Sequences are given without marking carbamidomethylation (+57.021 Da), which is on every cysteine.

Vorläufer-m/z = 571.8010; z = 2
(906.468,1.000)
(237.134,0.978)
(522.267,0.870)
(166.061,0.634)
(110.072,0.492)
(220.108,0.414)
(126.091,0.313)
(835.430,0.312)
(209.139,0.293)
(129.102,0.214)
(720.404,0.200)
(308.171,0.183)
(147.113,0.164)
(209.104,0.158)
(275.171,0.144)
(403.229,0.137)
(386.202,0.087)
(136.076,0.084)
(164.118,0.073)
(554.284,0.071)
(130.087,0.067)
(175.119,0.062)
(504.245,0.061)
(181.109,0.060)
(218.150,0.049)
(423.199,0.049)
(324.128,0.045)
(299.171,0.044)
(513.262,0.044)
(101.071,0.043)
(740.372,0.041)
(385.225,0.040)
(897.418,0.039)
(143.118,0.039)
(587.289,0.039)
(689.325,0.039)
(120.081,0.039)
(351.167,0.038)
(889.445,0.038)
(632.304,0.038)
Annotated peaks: 101.071 is imm Q, 110.072 is imm H, 120.081 is imm F, 126.091 is imm K(ac)-NH3, 129.102 is y1-H2O, 130.087 is y1-NH3, 143.118 is imm K(ac), 147.113 is y1, 181.109 is int. HA-CO, 209.104 is int. HA, 209.139 is a2, 218.150 is y2, 237.134 is b2, 275.171 is y3, 299.171 is int. K[Acetyl]Q, 308.171 is b3, 324.128 is int. HAD, 386.202 is y4-NH3, 403.229 is y4, 423.199 is b4, 504.245 is int. ADFK[Acetyl], 513.262 is y9-H2O++, 522.267 is y9++, 720.404 is y6, 740.372 is b6, 835.430 is y7, 889.445 is y8-NH3, 906.468 is y8
Sequence: VHADFK[Acetyl]QGAK - 99%
Error: -0.5 ppm; Bond coverage: 8 of 9; Taxon: Streptomyces coelicolor; Observed mass: 1141.587 Da

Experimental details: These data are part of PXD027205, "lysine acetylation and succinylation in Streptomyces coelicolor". The sample under study is from Streptomyces coelicolor. The sample: strain: M145; material: mycelium cells; medium: TSB with 50 mM glucose; time: log phase, 2 days. Digestion was done with trypsin. The fragmentation method was HCD, and the measurements were made on Q Exactive HF-X.